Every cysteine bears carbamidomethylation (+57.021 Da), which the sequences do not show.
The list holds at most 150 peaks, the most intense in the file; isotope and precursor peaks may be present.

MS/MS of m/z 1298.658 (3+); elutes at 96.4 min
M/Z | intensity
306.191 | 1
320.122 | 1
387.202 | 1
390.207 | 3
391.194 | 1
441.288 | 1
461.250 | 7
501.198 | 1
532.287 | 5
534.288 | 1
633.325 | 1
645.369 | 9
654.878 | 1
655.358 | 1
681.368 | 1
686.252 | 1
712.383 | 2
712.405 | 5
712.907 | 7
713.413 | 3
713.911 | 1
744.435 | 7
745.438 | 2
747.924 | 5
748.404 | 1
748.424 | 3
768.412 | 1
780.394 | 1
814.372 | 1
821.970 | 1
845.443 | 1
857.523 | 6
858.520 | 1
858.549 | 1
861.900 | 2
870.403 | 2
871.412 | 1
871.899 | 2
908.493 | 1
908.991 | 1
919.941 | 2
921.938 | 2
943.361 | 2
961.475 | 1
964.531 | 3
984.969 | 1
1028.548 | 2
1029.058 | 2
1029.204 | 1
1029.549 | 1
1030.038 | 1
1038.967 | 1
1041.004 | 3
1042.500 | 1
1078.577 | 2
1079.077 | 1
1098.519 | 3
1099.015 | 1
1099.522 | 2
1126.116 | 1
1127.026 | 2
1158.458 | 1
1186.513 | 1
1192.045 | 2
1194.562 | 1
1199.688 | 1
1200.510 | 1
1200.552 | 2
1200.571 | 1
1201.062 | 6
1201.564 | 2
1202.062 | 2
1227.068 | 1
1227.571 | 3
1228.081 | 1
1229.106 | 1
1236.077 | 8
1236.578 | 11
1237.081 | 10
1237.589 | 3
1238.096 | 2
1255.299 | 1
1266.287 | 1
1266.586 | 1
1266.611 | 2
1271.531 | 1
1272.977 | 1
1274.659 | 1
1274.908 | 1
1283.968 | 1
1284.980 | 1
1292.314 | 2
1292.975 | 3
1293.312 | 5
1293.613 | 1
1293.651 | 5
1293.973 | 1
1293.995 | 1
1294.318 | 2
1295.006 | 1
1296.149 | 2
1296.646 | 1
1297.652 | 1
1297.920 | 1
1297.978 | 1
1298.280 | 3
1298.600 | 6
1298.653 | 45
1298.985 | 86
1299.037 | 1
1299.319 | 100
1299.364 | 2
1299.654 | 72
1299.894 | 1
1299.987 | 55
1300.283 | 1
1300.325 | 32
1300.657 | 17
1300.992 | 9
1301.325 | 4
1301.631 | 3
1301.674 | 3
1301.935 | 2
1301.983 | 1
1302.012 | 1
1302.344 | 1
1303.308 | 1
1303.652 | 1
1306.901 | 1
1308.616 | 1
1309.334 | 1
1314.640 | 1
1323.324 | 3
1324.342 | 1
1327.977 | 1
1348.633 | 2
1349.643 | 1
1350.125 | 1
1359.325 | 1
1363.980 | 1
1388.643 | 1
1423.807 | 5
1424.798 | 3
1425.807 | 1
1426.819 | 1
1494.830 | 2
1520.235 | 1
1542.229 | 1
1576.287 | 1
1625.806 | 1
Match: SMGGHSEQENTLNQLLVELDGFAPQQNVIVLAATNR
Match confidence: 99%
Mods: none | Molecular formula: C166H269N49O57S | Share of listed intensity explained: 68% | Bond coverage: 18 of 35 | Protein: AAA+ ATPase domain-containing protein (BJG266_LOCUS1152, A0A815YFR2) | Neutral mass: 3892.952 Da
Peak identities: [(1299.319, "precursor^3+ 13C2"), (1298.985, "precursor^3+ 13C"), (1299.654, "precursor^3+ 13C3"), (1298.653, "precursor^3+"), (1236.578, "b23^2+ 13C"), (1237.081, "b23^2+ 13C2"), (645.369, "y6"), (1236.077, "b23^2+"), (461.250, "y4"), (712.907, "y13^2+ 13C"), (744.435, "y7"), (1201.062, "b22^2+ 13C"), (857.523, "y8"), (1293.651, "precursor-17^3+ 13C2"), (712.405, "y13^2+"), (1423.807, "y13"), (532.287, "y5"), (1293.312, "precursor-17^3+ 13C"), (747.924, "y14^2+"), (1041.004, "b19^2+"), (1237.589, "b23^2+ 13C3"), (390.207, "y3"), (1292.975, "precursor-17^3+"), (1424.798, "y13 13C"), (748.424, "y14^2+ 13C"), (713.413, "y13^2+ 13C2"), (1227.571, "b23-17^2+"), (1098.519, "b20^2+"), (745.438, "y7 13C"), (1028.548, "y19^2+"), (1192.045, "b22-17^2+"), (1200.552, "b22^2+"), (919.941, "b17^2+"), (1201.564, "b22^2+ 13C2"), (1029.058, "y19^2+ 13C"), (1348.633, "b25^2+"), (870.403, "b16^2+"), (1202.062, "b22^2+ 13C3"), (943.361, "b9"), (1494.830, "y14"), (1127.026, "b21^2+"), (861.900, "b16-17^2+"), (1099.522, "b20^2+ 13C2"), (1425.807, "y13 13C2"), (1227.068, "b23-18^2+"), (501.198, "int. EQEN"), (1099.015, "b20^2+ 13C"), (713.911, "y13^2+ 13C3"), (1158.458, "b11"), (858.520, "y8 13C"), (1228.081, "b23-17^2+ 13C"), (320.122, "int. DGF"), (1293.995, "precursor-17^3+ 13C3"), (654.878, "y12-18^2+"), (686.252, "b7"), (1126.116, "y21-17^2+"), (1426.819, "y13 13C3"), (655.358, "y12-17^2+"), (1271.531, "b12")]

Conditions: organism=Adineta vaga. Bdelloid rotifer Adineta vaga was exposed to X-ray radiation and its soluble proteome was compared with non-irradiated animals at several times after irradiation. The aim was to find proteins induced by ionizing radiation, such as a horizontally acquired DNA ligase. Sample conditions: material: whole animal soluble protein extract. Digestion was done with trypsin. MS/MS acquired on timsTOF Pro.